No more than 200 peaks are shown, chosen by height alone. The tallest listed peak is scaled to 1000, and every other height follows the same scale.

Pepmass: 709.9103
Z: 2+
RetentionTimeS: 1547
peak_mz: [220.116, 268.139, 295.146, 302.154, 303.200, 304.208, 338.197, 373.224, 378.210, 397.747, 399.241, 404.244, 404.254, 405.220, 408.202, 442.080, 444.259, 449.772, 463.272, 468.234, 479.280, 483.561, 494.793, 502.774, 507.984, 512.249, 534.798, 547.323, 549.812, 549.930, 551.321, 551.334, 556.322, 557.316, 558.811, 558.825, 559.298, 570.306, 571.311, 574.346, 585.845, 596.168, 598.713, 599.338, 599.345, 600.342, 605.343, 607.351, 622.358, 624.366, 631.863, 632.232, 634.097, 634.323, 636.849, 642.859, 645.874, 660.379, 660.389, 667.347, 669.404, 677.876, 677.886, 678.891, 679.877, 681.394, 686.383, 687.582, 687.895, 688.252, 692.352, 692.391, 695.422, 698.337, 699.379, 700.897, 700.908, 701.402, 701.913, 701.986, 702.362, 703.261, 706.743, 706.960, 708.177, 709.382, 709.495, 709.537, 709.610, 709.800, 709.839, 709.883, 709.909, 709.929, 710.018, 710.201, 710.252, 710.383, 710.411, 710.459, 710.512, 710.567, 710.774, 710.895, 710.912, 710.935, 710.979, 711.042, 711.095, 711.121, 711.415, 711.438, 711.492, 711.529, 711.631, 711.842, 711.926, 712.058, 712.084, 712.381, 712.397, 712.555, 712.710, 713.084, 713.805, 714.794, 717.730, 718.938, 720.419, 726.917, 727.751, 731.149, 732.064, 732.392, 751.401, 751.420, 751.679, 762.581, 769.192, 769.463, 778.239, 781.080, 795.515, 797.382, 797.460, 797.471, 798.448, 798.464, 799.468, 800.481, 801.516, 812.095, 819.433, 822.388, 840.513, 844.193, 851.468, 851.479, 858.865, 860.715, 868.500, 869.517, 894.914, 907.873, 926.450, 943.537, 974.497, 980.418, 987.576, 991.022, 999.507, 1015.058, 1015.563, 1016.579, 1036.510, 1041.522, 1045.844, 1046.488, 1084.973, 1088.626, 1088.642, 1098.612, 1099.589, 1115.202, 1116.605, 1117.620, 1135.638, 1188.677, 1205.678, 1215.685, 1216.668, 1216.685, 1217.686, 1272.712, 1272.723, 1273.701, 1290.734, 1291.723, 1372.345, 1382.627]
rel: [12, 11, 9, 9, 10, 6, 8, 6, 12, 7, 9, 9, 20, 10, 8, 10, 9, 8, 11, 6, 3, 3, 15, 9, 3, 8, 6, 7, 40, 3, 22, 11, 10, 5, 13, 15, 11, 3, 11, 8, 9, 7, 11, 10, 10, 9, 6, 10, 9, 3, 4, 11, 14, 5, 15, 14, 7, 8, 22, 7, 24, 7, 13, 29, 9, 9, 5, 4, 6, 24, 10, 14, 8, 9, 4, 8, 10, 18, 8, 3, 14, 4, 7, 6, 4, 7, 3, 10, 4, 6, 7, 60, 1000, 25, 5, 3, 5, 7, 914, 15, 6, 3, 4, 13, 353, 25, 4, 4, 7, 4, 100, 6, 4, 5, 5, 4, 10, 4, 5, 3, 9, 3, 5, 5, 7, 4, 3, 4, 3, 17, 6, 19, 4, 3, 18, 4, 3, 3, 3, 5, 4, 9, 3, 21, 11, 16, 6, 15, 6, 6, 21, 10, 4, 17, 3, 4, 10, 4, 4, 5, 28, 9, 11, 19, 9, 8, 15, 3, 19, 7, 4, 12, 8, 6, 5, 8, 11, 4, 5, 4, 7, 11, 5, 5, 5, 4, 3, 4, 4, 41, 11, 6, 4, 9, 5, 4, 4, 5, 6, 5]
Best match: GRAITGIQAFTVGK (prob. 0.95)
Modifications: none
Molecular formula: C63H107N19O18
Calculated mass: 1417.8041 Da
Precursor mass error: +1.3 ppm
Matched intensity: 34%
Cleavages seen: 10 of 13
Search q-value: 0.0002
Source protein: Glutaryl-CoA dehydrogenase, mitochondrial (Gcdh, Q60759)
Location: 425-438
What each peak is: 709.909 (precursor^2); 1215.685 (b_12); 549.812 (b_11-18^2); 868.500 (b_9); 669.404 (b_7); 551.321 (y_5); 404.254 (y_4); 701.402 (precursor-17^2); 636.849 (b_13^2); 558.825 (y_11-18^2); 558.811 (b_11^2); 1098.612 (b_11-18); 268.139 (b_3-17); 797.460 (b_8); 556.322 (b_6); 599.338 (b_12-18^2); 700.908 (precursor-18^2); 303.200 (y_3); 851.468 (b_9-17); 399.241 (b_8^2); 681.394 (y_13^2); 1272.712 (b_13); 502.774 (y_10-17^2); 622.358 (y_6); 1216.685 (b_12+i); 1099.589 (b_11-17); 1116.605 (b_11); 769.463 (a_8); 1188.677 (y_12-17); 1088.626 (a_11); 1217.686 (b_12+2i); 1205.678 (y_12); 732.392 (y_7-18)

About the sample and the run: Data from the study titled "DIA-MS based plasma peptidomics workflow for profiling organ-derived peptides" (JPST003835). Sample: Mus musculus. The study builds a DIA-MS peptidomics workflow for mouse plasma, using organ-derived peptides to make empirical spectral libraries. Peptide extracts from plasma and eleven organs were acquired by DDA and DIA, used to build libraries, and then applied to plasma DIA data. Sample details: material: liver; extract: endogenous peptide extract. Peptides analyzed as is, no protease digest. What were the spectra measured on? timsTOF HT.